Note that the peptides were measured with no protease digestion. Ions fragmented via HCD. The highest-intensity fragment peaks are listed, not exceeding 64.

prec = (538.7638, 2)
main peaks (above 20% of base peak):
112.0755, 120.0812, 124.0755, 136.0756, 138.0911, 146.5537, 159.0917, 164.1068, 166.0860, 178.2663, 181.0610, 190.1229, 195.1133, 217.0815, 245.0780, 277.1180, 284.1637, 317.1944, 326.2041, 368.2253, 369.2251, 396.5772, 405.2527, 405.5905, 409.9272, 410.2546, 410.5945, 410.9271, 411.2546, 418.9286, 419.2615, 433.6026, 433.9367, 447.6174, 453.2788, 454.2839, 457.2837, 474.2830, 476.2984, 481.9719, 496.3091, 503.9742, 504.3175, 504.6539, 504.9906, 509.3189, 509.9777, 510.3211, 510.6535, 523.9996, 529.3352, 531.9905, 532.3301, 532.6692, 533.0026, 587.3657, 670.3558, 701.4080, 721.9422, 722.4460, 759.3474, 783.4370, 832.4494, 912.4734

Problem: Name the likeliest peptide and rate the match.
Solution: DEMNIRLW
Reliability: 99%

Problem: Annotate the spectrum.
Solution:
m/z 159.09: immonium W
m/z 217.08: a2
m/z 245.08: b2
m/z 474.28: y3
m/z 587.37: y4
m/z 701.41: y5
m/z 759.35: b6
m/z 832.45: y6

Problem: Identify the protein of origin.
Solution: DDB1- and CUL4-associated factor 13 (DCAF13, Q9NV06), residues 345 to 352.

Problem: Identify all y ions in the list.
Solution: y3, y4, y5 and y6.

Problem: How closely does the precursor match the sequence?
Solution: Referenced to the computed m/z of 538.7633, the error is +0.9 ppm.